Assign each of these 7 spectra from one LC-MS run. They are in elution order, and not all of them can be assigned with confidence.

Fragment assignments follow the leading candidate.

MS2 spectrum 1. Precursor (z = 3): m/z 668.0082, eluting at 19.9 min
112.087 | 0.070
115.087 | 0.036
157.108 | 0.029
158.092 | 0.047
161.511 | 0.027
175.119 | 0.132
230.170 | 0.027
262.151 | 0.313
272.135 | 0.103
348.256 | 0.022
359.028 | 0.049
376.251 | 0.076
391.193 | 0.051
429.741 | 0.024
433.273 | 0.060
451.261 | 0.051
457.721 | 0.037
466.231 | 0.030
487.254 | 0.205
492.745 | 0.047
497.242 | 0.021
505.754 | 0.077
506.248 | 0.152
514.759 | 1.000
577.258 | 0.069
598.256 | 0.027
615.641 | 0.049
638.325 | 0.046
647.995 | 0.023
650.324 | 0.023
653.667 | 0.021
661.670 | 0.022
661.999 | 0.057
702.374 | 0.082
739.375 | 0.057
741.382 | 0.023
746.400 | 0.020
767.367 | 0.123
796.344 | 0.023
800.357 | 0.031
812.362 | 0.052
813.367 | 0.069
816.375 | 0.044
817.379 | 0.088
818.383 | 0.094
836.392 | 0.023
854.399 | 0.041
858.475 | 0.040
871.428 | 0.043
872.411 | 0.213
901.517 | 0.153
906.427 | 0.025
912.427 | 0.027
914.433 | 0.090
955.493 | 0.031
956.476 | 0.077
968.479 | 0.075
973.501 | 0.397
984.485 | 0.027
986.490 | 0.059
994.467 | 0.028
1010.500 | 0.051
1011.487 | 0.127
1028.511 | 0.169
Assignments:
y1 +R: 175.119
y2 +S: 262.151
y3 +E: 391.193
y5 +GE: 577.258
y8++ +PTR: 466.231
y9 +P: 1028.511
y9++: 514.759
y11++ +RD: 650.324
b1 +[TMTpro]-A: 376.251
b2 +G: 433.273
b5 +PGD: 702.374
b6 +R: 858.475
b6++: 429.741
b7 +D: 973.501
b7++: 487.254
y1-H2O: 157.108
y1-NH3: 158.092
y7-NH3: 817.379
y8-NH3: 914.433
y8-NH3++: 457.721
y9-H2O: 1010.500
y9-NH3: 1011.487
y9-H2O++: 505.754
y9-NH3++: 506.248
b7-H2O: 955.493
b7-NH3: 956.476
a1: 348.256
precursor-H2O+++: 661.670
precursor-NH3+++: 661.999
int. DR: 272.135
int. PPTRGE: 638.325
imm. R-NH3: 112.087
y7-NH3 13C: 818.383
Leading candidate: [TMTpro]-AGPGDRDPPTRGEESR as its M+1 isotope - 99%
PTMs: a TMTpro tag on the N-terminus
Formula: C75[13C]7H134N26[15N]2O30
Protein match: RNA-binding protein FXR2 (FXR2, P51116)

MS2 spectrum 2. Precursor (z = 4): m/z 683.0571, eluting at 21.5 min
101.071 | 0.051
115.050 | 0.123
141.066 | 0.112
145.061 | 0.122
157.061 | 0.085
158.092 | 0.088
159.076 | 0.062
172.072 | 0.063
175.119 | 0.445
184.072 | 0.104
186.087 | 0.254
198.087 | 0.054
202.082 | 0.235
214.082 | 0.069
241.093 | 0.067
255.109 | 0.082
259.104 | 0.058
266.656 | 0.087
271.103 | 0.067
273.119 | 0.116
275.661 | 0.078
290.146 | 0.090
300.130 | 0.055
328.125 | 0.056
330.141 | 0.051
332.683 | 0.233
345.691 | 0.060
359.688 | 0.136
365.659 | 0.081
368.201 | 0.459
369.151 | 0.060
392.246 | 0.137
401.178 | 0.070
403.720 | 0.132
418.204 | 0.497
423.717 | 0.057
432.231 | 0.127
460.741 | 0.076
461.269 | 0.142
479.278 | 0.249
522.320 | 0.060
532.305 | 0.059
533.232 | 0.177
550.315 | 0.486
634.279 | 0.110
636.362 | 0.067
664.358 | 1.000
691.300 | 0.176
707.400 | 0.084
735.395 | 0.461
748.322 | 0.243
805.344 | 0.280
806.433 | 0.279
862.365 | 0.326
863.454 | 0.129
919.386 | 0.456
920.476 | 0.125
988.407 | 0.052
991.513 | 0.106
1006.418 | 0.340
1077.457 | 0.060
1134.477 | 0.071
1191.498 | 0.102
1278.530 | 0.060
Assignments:
y1 +R: 175.119
y2 +D: 290.146
y3 +Q: 418.204
y4 +D: 533.232
y5 +T: 634.279
y6 +G: 691.300
y7 +G: 748.322
y8 +G: 805.344
y9 +G: 862.365
y10 +G: 919.386
y11 +S: 1006.418
y12 +A: 1077.457
y13 +G: 1134.477
y14 +G: 1191.498
y15 +S: 1278.530
b1 +[TMTpro]-S: 392.246
b2 +S: 479.278
b3 +A: 550.315
b4 +N: 664.358
b5 +A: 735.395
b6 +A: 806.433
b7 +G: 863.454
b8 +G: 920.476
b9 +A: 991.513
y1-NH3: 158.092
y2-NH3: 273.119
y3-NH3: 401.178
y7-H2O++: 365.659
y11-H2O: 988.407
b2-H2O: 461.269
b3-H2O: 532.305
a3: 522.320
a4: 636.362
a5: 707.400
int. GG: 115.050
int. SA-H2O: 141.066
int. SG: 145.061
int. SA: 159.076
int. GGG: 172.072
int. NS-H2O: 184.072
int. AN: 186.087
int. NS: 202.082
int. NSG-H2O: 241.093
int. NSG: 259.104
int. GGAN: 300.130
int. GANS: 330.141
imm. Q: 101.071
Leading candidate: [TMTpro]-SSANAAGGANSGGGSSGGASGGGGGTDQDR as its M+1 isotope - 95% / [TMTpro]-SSANAAGGAN[Deamidated]SGGGSSGGASGGGGGTDQDR - 5%
Deamidation and a 13C precursor both add about 1 Da.
PTMs: a TMTpro tag on the N-terminus
Formula: C96[13C]7H167N37[15N]2O48
Protein match: Transcription factor SOX-3 (SOX3, P41225)

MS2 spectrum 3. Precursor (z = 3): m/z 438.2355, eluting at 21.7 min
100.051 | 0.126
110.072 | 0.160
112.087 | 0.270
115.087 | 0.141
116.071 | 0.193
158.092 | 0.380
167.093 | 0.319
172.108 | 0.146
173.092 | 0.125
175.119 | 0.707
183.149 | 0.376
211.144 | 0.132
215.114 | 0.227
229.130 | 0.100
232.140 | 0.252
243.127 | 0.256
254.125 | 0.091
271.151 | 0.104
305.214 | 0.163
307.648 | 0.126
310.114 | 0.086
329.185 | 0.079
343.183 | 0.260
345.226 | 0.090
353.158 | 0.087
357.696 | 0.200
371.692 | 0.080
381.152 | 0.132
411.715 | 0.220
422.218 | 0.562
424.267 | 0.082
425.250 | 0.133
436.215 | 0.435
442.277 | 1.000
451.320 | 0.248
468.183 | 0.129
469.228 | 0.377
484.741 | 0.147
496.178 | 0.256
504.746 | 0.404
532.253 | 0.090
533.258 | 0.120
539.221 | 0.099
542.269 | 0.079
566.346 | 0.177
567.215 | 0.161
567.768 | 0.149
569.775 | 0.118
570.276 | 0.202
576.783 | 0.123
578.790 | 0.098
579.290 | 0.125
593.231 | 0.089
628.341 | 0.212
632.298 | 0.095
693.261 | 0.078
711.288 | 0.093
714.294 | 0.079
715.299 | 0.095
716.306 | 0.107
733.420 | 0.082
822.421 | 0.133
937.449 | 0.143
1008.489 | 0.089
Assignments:
y1 +R: 175.119
y2 +G: 232.140
y3 +I: 345.226
y4 +P: 442.277
y6 +GE: 628.341
y7 +H[Carbamidomethyl]: 822.421
y7++: 411.715
y8 +D: 937.449
y8++: 469.228
b3++ +[TMTpro]-ADH[Carbamidomethyl]: 343.183
b4++ +G: 371.692
b5++ +E: 436.215
b6++ +P: 484.741
y1-NH3: 158.092
y2-NH3: 215.114
y4-H2O: 424.267
y4-NH3: 425.250
int. PI-CO: 183.149
int. PI: 211.144
int. DH[Carbamidomethyl]: 310.114
int. H[Carbamidomethyl]GE: 381.152
int. DH[Carbamidomethyl]GE: 496.178
imm. H: 110.072
imm. R-NH3: 112.087
intact tag: 305.214
Leading candidate: [TMTpro]-ADH[Carbamidomethyl]GEPIGR - 75%

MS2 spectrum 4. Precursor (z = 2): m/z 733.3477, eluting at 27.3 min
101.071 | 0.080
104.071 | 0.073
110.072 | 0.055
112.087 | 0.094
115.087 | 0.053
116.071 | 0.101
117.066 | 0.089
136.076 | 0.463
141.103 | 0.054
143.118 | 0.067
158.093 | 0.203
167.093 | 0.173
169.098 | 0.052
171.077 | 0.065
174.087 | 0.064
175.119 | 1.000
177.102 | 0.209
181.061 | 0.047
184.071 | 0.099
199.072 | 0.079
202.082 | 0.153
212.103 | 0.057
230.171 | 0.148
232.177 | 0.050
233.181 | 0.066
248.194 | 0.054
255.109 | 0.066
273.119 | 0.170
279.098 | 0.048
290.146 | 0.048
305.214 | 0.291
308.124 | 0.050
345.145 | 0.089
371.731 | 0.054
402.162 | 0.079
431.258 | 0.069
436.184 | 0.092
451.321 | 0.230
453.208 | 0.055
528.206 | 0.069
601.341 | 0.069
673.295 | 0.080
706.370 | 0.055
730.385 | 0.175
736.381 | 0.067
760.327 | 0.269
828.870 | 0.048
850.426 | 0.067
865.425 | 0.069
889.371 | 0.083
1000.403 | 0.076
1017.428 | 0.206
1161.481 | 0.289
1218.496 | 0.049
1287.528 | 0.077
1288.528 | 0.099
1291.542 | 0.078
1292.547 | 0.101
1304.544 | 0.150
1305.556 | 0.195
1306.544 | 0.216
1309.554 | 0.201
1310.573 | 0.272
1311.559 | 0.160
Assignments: no assignments
Leading candidate: no confident match

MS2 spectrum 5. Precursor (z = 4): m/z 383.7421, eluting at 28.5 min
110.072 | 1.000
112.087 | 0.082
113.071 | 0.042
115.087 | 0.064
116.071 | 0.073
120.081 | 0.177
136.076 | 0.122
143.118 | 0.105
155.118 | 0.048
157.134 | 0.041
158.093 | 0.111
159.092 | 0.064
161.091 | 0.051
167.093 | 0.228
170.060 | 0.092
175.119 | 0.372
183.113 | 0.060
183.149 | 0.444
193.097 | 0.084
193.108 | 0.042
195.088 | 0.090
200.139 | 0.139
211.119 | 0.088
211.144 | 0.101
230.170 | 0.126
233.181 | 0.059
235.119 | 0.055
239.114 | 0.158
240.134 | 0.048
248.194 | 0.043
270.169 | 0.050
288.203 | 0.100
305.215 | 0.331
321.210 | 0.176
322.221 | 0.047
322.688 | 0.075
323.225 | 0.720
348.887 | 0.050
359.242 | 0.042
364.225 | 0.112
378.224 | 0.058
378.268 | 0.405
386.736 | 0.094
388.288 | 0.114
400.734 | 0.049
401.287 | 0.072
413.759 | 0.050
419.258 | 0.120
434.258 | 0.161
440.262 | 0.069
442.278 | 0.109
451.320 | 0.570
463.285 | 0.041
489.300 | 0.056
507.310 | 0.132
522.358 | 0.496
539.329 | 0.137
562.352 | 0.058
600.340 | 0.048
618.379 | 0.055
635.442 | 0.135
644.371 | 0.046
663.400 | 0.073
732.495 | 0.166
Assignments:
y1 +R: 175.119
y2 +I: 288.203
y3 +L: 401.287
y5 +NE: 644.371
y5++: 322.688
b1 +[TMTpro]-E: 434.258
b3 +LA: 618.379
y1-NH3: 158.093
imm. R-NH3: 112.087
intact tag: 305.215
Leading candidate: [TMTpro]-ELALRNELIR as its M+1 isotope - 70%

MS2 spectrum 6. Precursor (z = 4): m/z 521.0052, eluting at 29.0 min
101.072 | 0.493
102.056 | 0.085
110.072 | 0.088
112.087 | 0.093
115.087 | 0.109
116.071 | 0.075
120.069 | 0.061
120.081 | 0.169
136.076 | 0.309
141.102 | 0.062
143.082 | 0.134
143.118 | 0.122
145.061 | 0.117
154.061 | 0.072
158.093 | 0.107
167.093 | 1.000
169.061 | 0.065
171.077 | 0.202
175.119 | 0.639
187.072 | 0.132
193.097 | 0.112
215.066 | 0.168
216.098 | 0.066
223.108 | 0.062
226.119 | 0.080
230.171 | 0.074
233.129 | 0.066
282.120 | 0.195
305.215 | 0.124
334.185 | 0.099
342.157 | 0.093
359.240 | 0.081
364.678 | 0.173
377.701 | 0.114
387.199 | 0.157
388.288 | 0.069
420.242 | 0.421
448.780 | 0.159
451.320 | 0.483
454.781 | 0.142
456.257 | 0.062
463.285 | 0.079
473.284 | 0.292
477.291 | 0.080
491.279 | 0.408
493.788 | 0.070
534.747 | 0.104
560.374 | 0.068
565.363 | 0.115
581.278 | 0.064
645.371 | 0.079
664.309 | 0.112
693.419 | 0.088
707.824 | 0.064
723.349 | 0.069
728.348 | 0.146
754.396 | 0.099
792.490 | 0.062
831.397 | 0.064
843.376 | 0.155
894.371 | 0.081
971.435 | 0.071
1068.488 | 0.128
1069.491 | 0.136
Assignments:
y1 +R: 175.119
y3 +AL: 359.240
y4 +N: 473.284
y5++ +H[Carbamidomethyl]: 334.185
y6 +S: 754.396
y6++: 377.701
y12++: 723.349
b1 +[TMTpro]-D: 420.242
b9++: 664.309
b10++ +S: 707.824
y1-NH3: 158.093
y4-NH3: 456.257
imm. E: 102.056
imm. H: 110.072
imm. R-NH3: 112.087
imm. F: 120.081
intact tag: 305.215
Leading candidate: [TMTpro]-DSEADRFSDSH[Carbamidomethyl]NALR - 90%
PTMs: a TMTpro tag on the N-terminus and carbamidomethylation on H11
Formula: C79[13C]7H134N26[15N]2O32
Precursor mass error: +1.1 ppm
Protein match: Nuclear pore membrane glycoprotein 210 (NUP210, Q8TEM1)

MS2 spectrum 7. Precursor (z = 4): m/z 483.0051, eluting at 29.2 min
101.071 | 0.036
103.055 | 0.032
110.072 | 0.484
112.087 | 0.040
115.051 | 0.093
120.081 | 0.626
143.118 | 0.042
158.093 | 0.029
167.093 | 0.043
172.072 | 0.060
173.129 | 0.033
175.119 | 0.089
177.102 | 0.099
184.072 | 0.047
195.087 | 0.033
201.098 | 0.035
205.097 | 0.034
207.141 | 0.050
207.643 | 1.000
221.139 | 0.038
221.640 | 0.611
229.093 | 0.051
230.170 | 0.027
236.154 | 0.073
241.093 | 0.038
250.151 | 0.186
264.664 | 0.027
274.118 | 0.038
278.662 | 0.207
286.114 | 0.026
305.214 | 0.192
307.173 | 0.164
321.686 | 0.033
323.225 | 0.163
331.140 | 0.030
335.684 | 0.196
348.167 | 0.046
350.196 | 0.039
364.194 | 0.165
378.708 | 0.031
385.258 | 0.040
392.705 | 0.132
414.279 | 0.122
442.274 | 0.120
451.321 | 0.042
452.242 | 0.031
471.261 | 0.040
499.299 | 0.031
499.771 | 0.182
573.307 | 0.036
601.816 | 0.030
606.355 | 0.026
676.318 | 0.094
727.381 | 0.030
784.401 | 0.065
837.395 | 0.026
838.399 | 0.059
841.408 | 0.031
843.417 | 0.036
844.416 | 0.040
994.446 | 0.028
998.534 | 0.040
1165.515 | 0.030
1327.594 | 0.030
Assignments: no assignments
Leading candidate: unidentified

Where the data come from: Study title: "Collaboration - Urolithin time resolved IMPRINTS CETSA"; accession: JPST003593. The sample derives from Homo sapiens. Time-resolved IMPRINTS-CETSA was used to profile changes in protein thermal stability and abundance in HEK293 cells treated with urolithin. Cells from three biological replicates treated with DMSO or urolithin for 30 min, 2 h, 6 h and 12 h were heated and multiplexed with TMT16 labels, and each multiplex was fractionated before LC-MS. Conditions of this sample: strain: HEK293; material: cells; fraction: 18. The peptides result from digestion with trypsin. The instrument in this experiment was Q Exactive; ions were fragmented by HCD.